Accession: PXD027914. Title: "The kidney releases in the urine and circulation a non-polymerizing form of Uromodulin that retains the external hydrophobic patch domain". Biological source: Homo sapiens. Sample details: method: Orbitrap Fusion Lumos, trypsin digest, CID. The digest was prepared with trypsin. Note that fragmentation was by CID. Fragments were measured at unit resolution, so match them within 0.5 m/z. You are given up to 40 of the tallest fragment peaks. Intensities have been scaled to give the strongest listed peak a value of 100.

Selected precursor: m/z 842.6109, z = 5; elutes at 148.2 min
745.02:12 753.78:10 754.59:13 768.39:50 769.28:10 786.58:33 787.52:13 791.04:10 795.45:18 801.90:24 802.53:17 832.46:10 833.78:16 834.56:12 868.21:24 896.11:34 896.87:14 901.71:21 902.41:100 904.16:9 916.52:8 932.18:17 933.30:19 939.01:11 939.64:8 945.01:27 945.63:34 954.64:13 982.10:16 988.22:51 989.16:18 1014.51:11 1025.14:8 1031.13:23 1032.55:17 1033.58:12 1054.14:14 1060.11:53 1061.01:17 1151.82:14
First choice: YFAHSILTVSEEEWNTGQTYTC(cam)VVAHEALPNRVTER at M+1 (50%)
Fragment annotation: b_7 (832.46); b_15++ (904.16); b_16++ (954.64); b_9-H2O (1014.51); b_9 (1032.55); b_9 isotope (1033.58)